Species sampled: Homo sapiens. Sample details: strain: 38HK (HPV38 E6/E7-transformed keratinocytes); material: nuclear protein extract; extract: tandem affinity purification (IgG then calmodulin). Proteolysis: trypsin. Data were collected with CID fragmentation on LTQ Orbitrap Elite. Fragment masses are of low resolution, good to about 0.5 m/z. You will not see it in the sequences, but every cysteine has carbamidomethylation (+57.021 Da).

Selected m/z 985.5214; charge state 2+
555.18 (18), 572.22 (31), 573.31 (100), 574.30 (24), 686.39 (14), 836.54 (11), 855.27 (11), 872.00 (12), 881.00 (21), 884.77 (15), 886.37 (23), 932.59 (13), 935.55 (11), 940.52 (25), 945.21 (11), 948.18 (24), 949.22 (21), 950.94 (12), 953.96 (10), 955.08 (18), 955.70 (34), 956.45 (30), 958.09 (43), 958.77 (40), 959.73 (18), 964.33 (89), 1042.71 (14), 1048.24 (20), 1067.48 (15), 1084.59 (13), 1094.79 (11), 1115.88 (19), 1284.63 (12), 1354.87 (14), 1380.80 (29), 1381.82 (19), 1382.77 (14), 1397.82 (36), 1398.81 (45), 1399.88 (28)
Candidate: (+43.01)-CRPDQLTGLSLLPLSEK
Conf.: very low, 35%
Measured neutral mass: 1969.028 Da
Explained peaks:
555.18 → b4-NH3
572.22 → b4
573.31 → y5
574.30 → y5 isotope
686.39 → y6
886.37 → a7
1067.48 → b9-NH3
1084.59 → b9
1284.63 → b11
1380.80 → y13-H2O
1397.82 → b12
1398.81 → y13
1399.88 → y13 isotope